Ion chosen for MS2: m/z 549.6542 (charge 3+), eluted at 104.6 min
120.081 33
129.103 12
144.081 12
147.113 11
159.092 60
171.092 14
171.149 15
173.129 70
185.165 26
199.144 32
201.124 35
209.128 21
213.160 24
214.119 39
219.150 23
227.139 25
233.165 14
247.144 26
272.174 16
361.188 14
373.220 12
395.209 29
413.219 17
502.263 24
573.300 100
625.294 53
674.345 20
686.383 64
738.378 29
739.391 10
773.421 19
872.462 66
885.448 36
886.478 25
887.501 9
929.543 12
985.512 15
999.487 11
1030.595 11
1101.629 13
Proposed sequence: TVVFVATGEGK(cam)AAVLK
Match confidence: 30%
Precursor neutral mass: 1645.941 Da
What each peak is: 120.081 (imm. F), 129.103 (y1-H2O), 147.113 (y1), 173.129 (a2), 201.124 (b2), 929.543 (y9), 1030.595 (y10), 1101.629 (y11)

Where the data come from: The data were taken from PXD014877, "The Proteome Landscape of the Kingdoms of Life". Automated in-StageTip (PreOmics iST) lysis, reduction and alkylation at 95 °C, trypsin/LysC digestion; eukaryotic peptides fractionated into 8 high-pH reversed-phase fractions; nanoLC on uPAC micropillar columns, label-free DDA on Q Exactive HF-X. The sample: organism: Gallus gallus; fraction: high-pH fraction 7. Protein digestion was performed with trypsin. The experiment used HCD for fragmentation.